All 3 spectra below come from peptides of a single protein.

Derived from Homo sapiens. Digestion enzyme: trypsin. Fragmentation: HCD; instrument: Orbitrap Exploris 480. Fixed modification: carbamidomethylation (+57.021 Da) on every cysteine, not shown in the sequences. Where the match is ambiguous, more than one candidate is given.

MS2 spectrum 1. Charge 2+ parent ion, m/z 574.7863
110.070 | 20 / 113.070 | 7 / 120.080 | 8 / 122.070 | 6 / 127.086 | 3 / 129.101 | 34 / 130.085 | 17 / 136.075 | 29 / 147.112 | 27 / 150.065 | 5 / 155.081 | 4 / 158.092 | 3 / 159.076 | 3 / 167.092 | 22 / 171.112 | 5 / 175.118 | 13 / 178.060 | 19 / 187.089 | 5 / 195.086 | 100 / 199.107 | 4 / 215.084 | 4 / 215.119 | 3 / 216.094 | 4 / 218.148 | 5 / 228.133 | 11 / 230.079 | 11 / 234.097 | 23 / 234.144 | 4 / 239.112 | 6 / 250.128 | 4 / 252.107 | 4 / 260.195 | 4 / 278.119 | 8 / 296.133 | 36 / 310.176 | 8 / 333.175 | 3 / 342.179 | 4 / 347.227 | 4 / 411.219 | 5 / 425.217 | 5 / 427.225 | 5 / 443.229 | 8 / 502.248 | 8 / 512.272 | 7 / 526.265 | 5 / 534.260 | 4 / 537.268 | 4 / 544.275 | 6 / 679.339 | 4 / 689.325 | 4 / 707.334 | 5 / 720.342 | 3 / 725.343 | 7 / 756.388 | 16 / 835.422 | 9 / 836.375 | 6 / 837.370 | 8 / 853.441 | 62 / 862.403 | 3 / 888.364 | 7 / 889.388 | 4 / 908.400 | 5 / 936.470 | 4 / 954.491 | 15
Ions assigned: 147.112 -> y1; 310.176 -> y2; 411.219 -> y3; 512.272 -> y4; 756.388 -> y6; 853.441 -> y7; 427.225 -> y7^2; 954.491 -> y8; 195.086 -> b2; 296.133 -> b3; 129.101 -> y1-H2O; 130.085 -> y1-NH3; 835.422 -> y7-H2O; 936.470 -> y8-H2O; 537.268 -> y9-H2O^2; 278.119 -> b3-H2O; 720.342 -> b7-H2O; 167.092 -> a2; 171.112 -> int(TP-CO); 199.107 -> int(TP); 239.112 -> int(HT); 342.179 -> int(PPF); 443.229 -> int(TPPF); 544.275 -> int(PPFTT); 707.334 -> int(PPFTTY); 110.070 -> immonium H; 120.080 -> immonium F; 136.075 -> immonium Y
ID: GHTPPFTTYK (almost certain, 99%)

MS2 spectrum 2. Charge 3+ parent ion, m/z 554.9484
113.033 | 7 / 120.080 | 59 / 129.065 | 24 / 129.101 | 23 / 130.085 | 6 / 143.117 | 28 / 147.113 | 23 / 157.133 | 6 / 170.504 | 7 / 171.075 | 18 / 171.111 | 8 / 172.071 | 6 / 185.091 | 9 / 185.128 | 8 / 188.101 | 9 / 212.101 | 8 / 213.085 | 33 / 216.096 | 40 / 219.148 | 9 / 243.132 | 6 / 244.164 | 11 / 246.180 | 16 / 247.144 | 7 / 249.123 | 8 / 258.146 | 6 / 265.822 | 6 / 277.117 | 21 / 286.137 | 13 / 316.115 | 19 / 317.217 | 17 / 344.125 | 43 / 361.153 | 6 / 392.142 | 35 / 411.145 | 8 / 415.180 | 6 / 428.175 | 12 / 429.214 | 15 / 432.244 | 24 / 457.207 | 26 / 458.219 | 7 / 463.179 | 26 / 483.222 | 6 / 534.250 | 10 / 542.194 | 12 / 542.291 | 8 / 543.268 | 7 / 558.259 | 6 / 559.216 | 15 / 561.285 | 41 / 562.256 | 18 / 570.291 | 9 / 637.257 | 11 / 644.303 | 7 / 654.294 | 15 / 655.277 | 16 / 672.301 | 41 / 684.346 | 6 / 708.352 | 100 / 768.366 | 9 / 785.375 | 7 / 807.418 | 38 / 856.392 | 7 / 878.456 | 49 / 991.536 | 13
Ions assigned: 147.113 -> y1; 246.180 -> y2; 317.217 -> y3; 432.244 -> y4; 561.285 -> y5; 708.352 -> y6; 807.418 -> y7; 878.456 -> y8; 991.536 -> y9; 216.096 -> b2; 428.175 -> b4; 559.216 -> b5; 672.301 -> b6; 785.375 -> b7; 129.101 -> y1-H2O; 130.085 -> y1-NH3; 543.268 -> y5-H2O; 411.145 -> b4-NH3; 542.194 -> b5-NH3; 654.294 -> b6-H2O; 655.277 -> b6-NH3; 768.366 -> b7-NH3; 188.101 -> a2; 644.303 -> a6; 143.117 -> int(AV-CO); 157.133 -> int(LA-CO); 171.111 -> int(AV); 185.091 -> int(PD-CO); 185.128 -> int(LA); 212.101 -> int(NP); 213.085 -> int(PD); 219.148 -> int(VF-CO); 247.144 -> int(VF); 249.123 -> int(FE-CO); 277.117 -> int(FE); 286.137 -> int(DAV); 316.115 -> int(EDA); 344.125 -> int(PDM); 392.142 -> int(FED); 415.180 -> int(EDAV); 457.207 -> int(PDML); 463.179 -> int(FEDA); 570.291 -> int(PDMLL); 120.080 -> immonium F
ID: TNPDMLLAVFEDAVK (almost certain, 99%)

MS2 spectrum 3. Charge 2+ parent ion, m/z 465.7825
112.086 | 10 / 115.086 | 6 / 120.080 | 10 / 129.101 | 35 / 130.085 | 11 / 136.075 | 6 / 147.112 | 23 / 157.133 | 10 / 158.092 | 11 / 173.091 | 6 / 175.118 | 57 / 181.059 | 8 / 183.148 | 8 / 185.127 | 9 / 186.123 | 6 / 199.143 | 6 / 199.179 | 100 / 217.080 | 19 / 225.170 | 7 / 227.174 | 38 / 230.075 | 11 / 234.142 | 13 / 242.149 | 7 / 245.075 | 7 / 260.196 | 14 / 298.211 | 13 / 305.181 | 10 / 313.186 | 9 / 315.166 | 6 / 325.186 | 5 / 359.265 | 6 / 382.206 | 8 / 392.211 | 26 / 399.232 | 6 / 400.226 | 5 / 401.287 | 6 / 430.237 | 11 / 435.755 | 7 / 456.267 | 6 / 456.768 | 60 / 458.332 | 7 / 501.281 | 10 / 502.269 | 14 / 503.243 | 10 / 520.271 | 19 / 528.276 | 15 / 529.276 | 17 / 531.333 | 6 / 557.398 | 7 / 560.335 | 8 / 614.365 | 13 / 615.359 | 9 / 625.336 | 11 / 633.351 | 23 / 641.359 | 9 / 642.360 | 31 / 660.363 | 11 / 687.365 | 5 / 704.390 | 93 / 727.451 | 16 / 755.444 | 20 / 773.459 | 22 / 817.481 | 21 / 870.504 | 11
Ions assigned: 147.112 -> y1; 234.142 -> y2; 305.181 -> y3; 392.211 -> y4; 520.271 -> y5; 633.351 -> y6; 704.390 -> y7; 817.481 -> y8; 227.174 -> b2; 298.211 -> b3; 129.101 -> y1-H2O; 130.085 -> y1-NH3; 503.243 -> y5-NH3; 687.365 -> y7-NH3; 199.179 -> a2; 157.133 -> int(LA-CO); 185.127 -> int(LA); 242.149 -> int(LQ); 313.186 -> int(ALQ)
ID: LLALQSASK (almost certain, 99%)

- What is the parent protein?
  Zinc finger C3H1 domain-containing protein (ZFC3H1, O60293).